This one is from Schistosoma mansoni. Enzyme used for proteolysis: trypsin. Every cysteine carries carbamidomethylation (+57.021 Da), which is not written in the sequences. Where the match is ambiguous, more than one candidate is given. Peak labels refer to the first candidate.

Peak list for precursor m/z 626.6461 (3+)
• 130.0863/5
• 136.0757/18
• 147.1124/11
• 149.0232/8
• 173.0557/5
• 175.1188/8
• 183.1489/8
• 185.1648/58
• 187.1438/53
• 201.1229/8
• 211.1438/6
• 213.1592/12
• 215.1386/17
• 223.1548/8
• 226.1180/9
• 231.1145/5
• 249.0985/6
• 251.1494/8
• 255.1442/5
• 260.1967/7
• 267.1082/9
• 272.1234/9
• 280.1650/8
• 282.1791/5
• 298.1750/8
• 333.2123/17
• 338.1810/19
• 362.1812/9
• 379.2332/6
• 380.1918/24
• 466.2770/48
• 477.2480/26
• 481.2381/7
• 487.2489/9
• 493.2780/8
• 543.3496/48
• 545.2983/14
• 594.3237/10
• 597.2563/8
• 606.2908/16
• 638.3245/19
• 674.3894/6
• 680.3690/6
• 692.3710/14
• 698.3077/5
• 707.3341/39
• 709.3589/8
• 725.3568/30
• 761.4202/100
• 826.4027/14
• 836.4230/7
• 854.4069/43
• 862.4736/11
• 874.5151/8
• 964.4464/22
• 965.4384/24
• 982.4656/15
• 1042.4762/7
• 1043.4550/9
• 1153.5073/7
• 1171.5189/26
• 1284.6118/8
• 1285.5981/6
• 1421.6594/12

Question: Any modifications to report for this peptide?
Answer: No, none.

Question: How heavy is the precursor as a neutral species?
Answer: The neutral mass is 1876.916 Da, from (m/z − 1.00728) × 3.

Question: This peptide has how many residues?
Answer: It has 16 residues.

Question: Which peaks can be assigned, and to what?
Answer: 130.0863 -> y1-NH3; 136.0757 -> imm Y; 147.1124 -> y1; 187.1438 -> a2; 215.1386 -> b2; 362.1812 -> int(LEH-H2O); 380.1918 -> int(LEH); 466.2770 -> y3; 493.2780 -> int(LLEH); 594.3237 -> b5; 638.3245 -> y5; 725.3568 -> y6; 826.4027 -> y7; 1042.4762 -> y9; 1153.5073 -> y10-H2O; 1171.5189 -> y10; 1284.6118 -> y11; 1421.6594 -> y12

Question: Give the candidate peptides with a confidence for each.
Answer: TLLEHIESETSGDYRK (0.99)
Likely interfering peptide: DGVQFTEGCIK, charge 2, m/z 627.30; its peaks: 173.0557 -> b2; 260.1967 -> y2; 272.1234 -> b3; 477.2480 -> y4; 606.2908 -> y5; 707.3341 -> y6; 854.4069 -> y7; 982.4656 -> y8